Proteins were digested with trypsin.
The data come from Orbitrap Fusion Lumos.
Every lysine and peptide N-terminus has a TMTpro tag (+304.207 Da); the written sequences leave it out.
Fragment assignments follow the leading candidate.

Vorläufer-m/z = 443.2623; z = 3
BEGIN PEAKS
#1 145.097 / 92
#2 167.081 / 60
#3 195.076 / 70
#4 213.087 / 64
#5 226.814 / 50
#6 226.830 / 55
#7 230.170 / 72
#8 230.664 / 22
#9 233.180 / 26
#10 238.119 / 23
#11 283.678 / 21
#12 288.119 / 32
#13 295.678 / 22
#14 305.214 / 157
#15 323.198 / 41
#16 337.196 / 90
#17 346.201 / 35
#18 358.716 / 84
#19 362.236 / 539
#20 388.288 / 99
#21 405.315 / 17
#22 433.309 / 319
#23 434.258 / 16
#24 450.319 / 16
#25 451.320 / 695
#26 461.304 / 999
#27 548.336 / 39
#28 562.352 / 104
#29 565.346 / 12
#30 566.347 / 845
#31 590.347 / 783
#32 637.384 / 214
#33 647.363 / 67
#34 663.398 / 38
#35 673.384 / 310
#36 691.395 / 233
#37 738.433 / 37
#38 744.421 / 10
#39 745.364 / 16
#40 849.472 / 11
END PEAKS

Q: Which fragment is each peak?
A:
451.320: y1
566.347: y2
283.678: y2 2+
637.384: y3
738.433: y4
362.236: b1
461.304: b2
590.347: b3
691.395: b4
548.336: y2-H2O
673.384: b4-H2O
744.421: b5-H2O
433.309: a2
562.352: a3
663.398: a4
288.119: int(TAD)
305.214: intact tag

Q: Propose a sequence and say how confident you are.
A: GVETADK (very high)

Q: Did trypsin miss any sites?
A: Missed cleavages: none.